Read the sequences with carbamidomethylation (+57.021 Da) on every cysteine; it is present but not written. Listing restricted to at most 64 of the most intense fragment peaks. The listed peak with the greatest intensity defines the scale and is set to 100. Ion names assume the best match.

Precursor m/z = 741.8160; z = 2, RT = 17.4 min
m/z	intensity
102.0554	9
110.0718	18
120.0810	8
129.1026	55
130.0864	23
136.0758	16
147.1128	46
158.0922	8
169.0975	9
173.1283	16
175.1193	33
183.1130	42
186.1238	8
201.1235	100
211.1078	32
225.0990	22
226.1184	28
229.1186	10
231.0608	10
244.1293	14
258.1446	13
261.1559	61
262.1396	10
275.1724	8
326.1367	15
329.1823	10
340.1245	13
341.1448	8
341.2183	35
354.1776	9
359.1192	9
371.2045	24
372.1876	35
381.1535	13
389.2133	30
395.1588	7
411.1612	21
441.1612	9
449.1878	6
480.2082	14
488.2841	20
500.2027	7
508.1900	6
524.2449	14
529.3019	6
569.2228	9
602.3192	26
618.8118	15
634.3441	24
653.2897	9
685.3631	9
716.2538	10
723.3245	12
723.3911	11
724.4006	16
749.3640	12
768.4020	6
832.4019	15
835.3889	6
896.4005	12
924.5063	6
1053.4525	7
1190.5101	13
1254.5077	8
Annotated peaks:
m/z 102.0554: a1
m/z 129.1026: y1-H2O
m/z 130.0864: y1-NH3
m/z 147.1128: y1
m/z 201.1235: a2
m/z 211.1078: b2-H2O
m/z 229.1186: b2
m/z 231.0608: internal DD
m/z 244.1293: y2-NH3
m/z 261.1559: y2
m/z 326.1367: b3-H2O
m/z 359.1192: internal DDQ
m/z 371.2045: y3-H2O
m/z 372.1876: y3-NH3
m/z 389.2133: y3
m/z 441.1612: b4-H2O
m/z 488.2841: y4
m/z 508.1900: internal M[+15.9949]M[+15.9949]NV
m/z 569.2228: b5-H2O
m/z 602.3192: y5
m/z 685.3631: y6-CH4SO
m/z 716.2538: b6-H2O
m/z 749.3640: y6
m/z 832.4019: y7-CH4SO
m/z 896.4005: y7
m/z 1190.5101: y10-CH4SO
m/z 1254.5077: y10
Proposed sequence: EVDDQM[+15.9949]M[+15.9949]NVQNK
Probability: 99%
Modifications: oxidation on M6 and oxidation on M7 | Formula: C57H95N17O25S2 | Theoretical neutral mass: 1481.6126 Da | Error: +3.2 ppm | Matched intensity: 55% | Bond coverage: 8 of 11 | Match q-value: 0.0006 | Protein: Tubulin beta chain (ben-1, Q18817) | Protein positions: 325-336

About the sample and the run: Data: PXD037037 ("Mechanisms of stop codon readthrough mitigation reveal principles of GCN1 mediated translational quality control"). Organisms in this study: Caenorhabditis elegans and Homo sapiens. Digested with trypsin. Instrument and fragmentation method: Q Exactive HF, HCD.